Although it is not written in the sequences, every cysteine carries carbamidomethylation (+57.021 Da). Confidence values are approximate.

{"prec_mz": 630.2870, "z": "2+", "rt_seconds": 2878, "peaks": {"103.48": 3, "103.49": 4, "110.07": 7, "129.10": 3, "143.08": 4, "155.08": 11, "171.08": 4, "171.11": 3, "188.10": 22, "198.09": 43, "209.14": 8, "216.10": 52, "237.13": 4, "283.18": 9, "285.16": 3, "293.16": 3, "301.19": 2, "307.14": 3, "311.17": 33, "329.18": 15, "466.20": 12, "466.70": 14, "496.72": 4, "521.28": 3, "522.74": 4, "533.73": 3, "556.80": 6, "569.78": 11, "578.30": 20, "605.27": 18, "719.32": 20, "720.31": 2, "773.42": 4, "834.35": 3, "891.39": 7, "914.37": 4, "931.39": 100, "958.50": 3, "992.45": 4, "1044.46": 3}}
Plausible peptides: {"NTIPDNPNSCK": "99%"}
Formula: C50H82N16O20S | Theoretical neutral mass: 1258.5612 Da | Precursor error: -1.4 ppm | Explained intensity: 70% | Cleavages seen: 6 of 10 | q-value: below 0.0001 | Organism: Nematostella vectensis
Peak assignments:
129.10,y(1)-H2O
188.10,a(2)
198.09,b(2)-H2O
216.10,b(2)
301.19,a(3)
307.14,y(2)
311.17,b(3)-H2O
329.18,b(3)
466.20,y(8)²⁺
522.74,y(9)²⁺
605.27,y(5)
719.32,y(6)
834.35,y(7)
914.37,y(8)-NH3
931.39,y(8)
1044.46,y(9)

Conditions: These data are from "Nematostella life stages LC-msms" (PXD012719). The sample was sourced from Nematostella vectensis. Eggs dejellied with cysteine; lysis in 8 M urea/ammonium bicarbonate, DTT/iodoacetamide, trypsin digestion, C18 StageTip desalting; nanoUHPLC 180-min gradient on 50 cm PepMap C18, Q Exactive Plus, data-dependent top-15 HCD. enzyme=trypsin. Fragmentation was carried out by HCD.